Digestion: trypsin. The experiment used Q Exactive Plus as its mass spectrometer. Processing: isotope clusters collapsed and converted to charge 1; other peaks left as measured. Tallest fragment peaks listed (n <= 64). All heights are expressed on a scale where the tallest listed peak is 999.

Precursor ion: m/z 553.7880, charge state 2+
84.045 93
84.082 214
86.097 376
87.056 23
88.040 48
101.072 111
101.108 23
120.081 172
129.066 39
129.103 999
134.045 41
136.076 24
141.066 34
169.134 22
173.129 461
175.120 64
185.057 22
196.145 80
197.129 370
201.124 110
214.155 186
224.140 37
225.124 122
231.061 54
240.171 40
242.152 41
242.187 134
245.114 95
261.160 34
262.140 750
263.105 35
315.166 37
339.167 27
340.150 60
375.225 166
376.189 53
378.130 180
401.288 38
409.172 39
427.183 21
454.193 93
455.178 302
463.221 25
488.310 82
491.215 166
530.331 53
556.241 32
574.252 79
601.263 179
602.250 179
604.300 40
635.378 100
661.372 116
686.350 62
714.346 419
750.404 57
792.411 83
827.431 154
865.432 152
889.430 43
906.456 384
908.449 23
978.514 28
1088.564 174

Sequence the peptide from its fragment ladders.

The precursor appears at m/z 553.7880 with charge 2+; its neutral mass is 1105.561 Da.

y ladder, starting at 19.018 for water plus a proton, read from the C-terminus:
y1 134.045: +115.027 = D
y2 262.140: +128.095 = K
y3 375.225: +113.085 = L/I
y4 488.310: +113.085 = L/I
y5 635.378: +147.068 = F
y6 750.404: +115.026 = D
y7 865.432: +115.028 = D
y8 978.514: +113.082 = L/I
Gap from the last y ion to MH+: 128.05 = Q

QLDDFLIKD matches; calculated mass 1105.566 Da. The masses do not tell L from I, so that choice is not read from the ladders.

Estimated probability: 99%
Peak assignments: 134.045 (y1); 262.140 (y2); 375.225 (y3); 488.310 (y4); 635.378 (y5); 750.404 (y6); 865.432 (y7); 978.514 (y8); 242.152 (b2); 245.114 (y2-NH3); 224.140 (b2-H2O); 225.124 (b2-NH3); 339.167 (b3-H2O); 340.150 (b3-NH3); 454.193 (b4-H2O); 455.178 (b4-NH3); 601.263 (b5-H2O); 602.250 (b5-NH3); 714.346 (b6-H2O); 827.431 (b7-H2O); 101.072 (a1); 214.155 (a2); 231.061 (DD internal); 242.187 (IK internal); 261.160 (FL internal); 263.105 (DF internal); 376.189 (DFL internal); 378.130 (DDF internal); 491.215 (LDDF internal); 84.045 (imm. Q-NH3); 84.082 (imm. K-NH3); 86.097 (imm. L/I); 88.040 (imm. D); 101.108 (imm. K); 120.081 (imm. F)